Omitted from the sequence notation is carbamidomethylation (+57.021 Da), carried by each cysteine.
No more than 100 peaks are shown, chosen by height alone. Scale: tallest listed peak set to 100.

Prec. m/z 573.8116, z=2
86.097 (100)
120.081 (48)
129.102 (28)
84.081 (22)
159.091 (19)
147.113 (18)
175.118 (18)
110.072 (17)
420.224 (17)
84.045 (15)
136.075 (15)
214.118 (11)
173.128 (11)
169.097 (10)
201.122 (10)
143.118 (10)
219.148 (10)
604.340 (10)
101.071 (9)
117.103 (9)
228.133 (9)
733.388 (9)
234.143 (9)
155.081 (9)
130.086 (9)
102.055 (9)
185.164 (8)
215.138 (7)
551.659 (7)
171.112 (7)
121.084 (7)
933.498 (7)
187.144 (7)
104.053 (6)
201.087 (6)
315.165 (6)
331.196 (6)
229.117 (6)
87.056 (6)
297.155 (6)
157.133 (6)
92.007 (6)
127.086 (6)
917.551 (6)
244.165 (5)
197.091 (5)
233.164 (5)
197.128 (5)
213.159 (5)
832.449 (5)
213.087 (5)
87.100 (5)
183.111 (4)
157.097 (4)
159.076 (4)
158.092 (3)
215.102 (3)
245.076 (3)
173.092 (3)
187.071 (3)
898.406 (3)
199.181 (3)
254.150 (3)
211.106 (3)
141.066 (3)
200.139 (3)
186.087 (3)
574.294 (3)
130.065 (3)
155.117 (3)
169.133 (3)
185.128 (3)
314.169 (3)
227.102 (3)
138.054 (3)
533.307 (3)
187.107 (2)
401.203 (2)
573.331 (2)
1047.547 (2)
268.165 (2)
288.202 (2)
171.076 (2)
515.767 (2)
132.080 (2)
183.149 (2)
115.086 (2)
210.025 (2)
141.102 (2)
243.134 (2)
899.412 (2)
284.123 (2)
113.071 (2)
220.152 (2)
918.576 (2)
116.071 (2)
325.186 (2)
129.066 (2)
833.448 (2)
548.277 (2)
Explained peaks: [(147.11, "y1"), (234.14, "y2"), (420.22, "y3"), (533.31, "y4"), (604.34, "y5"), (733.39, "y6"), (832.45, "y7"), (933.50, "y8"), (1047.55, "y9"), (214.12, "b2"), (315.17, "b3"), (129.10, "y1-18"), (130.09, "y1-17"), (515.77, "y9-17(2+)"), (197.09, "b2-17"), (297.16, "b3-18"), (314.17, "internal EAI"), (401.20, "internal TVEA"), (84.05, "imm. E-18"), (84.08, "imm. K-17"), (86.10, "imm. L/I"), (87.06, "imm. N"), (102.06, "imm. E"), (159.09, "imm. W"), (87.10, "imm. L/I iso1"), (833.45, "y7 iso1")]
Top hit: VNTVEAIWSK - almost certain, 99%
PTMs: none
Mass error: +0.5 ppm
Backbone bonds with an ion: 9 of 9
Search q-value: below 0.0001
Protein's organism: Phaeocystis antarctica
Measured neutral mass: 1145.609 Da
Residues whose order the peaks leave open: none

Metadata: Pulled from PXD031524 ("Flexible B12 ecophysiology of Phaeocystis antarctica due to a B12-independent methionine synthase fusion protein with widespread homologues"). The sample is from Phaeocystis antarctica. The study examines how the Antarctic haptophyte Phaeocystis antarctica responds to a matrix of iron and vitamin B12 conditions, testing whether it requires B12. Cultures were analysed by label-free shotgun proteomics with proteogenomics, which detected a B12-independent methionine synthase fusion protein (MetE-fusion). Proteins were subjected to digestion with trypsin. Spectra were acquired on Q Exactive.